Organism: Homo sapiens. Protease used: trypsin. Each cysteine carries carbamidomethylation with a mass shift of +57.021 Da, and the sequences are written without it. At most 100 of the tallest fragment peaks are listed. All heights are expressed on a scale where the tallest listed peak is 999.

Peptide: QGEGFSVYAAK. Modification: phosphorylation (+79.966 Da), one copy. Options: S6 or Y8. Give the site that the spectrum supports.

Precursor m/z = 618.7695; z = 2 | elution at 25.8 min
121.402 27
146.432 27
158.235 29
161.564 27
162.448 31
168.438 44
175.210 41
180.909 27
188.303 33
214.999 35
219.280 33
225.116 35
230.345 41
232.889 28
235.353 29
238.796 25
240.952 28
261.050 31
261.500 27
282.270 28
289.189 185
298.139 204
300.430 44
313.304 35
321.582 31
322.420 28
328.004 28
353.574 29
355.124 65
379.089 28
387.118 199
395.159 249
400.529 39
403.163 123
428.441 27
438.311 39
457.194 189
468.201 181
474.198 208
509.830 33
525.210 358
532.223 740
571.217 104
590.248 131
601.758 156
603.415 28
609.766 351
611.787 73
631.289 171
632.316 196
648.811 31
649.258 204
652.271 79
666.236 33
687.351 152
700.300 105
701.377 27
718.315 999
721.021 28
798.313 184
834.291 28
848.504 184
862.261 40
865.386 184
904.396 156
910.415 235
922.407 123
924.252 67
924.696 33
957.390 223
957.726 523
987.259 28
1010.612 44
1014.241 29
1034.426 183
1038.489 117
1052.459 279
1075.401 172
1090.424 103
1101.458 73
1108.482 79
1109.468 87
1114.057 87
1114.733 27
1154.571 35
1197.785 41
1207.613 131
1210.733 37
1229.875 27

Agreement with y4 at 532.223 and y5 at 631.289 is found for Y8 but not for S6. site: Y8 | peptide: QGEGFSVY(ph)AAK.

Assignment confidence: 99%
Ion assignments:
y3	289.19
y4	532.22
y5	631.29
y6	718.32
y7	865.39
y8	922.41
y10	1108.48
b10	1090.42
y6-18	700.30
y8-18	904.40
y9-17	1034.43
b4-17	355.12
prec-18^2+	609.77